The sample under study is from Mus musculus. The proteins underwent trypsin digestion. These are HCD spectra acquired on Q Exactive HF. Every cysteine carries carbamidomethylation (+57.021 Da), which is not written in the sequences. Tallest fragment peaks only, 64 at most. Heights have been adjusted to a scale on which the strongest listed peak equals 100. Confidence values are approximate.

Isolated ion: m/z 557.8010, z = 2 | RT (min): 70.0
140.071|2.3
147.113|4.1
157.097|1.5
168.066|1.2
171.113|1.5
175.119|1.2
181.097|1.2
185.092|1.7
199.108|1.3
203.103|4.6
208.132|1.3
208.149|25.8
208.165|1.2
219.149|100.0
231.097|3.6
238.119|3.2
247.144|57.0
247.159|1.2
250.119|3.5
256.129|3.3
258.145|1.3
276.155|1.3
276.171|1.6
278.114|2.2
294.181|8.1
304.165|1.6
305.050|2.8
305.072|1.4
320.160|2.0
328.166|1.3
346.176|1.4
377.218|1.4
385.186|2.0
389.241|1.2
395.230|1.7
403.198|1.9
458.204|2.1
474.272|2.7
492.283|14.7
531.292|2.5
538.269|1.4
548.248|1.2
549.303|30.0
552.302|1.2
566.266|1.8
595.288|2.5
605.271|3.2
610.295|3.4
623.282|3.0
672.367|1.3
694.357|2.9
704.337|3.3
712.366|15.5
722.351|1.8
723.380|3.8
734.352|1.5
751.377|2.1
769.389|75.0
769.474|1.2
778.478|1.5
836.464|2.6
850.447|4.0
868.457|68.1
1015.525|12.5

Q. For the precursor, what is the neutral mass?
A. The calculation (m/z − 1.00728) × 2 returns 1113.587 Da.

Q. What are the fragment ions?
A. y1 +K = 147.11; y2 +F = 294.18; y3 +T = 395.23; y4 +P = 492.28; y5 +G = 549.30; y6 +Y = 712.37; y7 +G = 769.39; y8 +V = 868.46; y9 +F = 1015.53; b2 +VF = 247.14; y2-H2O = 276.17; y3-H2O = 377.22; y4-H2O = 474.27; y5-H2O = 531.29; y6-H2O = 694.36; y7-H2O = 751.38; y8-H2O = 850.45; a2 = 219.15; int. VG = 157.10; int. PT-CO = 171.11; int. PT-H2O = 181.10; int. PT = 199.11; int. GPT-H2O = 238.12; int. GPT = 256.13; int. GYG = 278.11; int. FVG = 304.17; int. VGY = 320.16; int. PTF-H2O = 328.17; int. PTF = 346.18; int. GPTF = 403.20

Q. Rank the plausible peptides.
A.
1. VFVGYGPTFK (99%)

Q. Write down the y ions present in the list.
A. y1, y2, y3, y4, y5, y6, y7, y8 and y9.

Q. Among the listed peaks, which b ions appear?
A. b2.

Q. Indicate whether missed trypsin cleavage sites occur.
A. None present.